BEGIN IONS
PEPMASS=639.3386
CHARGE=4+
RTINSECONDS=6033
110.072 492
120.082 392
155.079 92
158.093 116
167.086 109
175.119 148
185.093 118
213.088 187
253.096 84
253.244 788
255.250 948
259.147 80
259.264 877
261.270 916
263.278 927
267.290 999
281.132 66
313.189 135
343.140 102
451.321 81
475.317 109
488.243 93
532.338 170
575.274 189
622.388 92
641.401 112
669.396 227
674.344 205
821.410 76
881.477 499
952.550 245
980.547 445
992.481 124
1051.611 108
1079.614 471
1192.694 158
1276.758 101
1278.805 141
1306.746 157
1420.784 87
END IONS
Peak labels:
175.119 → y1
488.243 → y4
575.274 → y5
674.344 → y6
821.410 → y7
992.481 → y9
475.317 → b2
532.338 → b3
669.396 → b4
881.477 → b6
980.547 → b7
1079.614 → b8
1192.694 → b9
1306.746 → b10
1420.784 → b11
158.093 → y1-NH3
641.401 → a4
952.550 → a7
1051.611 → a8
110.072 → Imm-H
120.082 → Imm-F
Candidate sequences:
1. (+304.21)-VAGHPDVVINNAAGNFVSPSER [99%]
PTMs: a TMTpro tag on the N-terminus | Molecular formula: C105[13C]7H177N31[15N]2O35 | Bonds covered: 15 of 21 | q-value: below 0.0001 | Observed mass: 2553.325 Da | Residues the ladder does not order: V1-A2, P5-D6, G14-N15, P19-E21

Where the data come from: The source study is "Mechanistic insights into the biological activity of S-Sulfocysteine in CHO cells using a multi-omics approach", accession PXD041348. The sample analysed here came from Cricetulus griseus. Sample details: run type: fraction series; strain: CHO-K1 GS; material: cells; extract: tryptic peptides, high pH reversed-phase fraction; fraction: fraction 3. Protease used: trypsin. Instrument for these spectra: timsTOF Pro.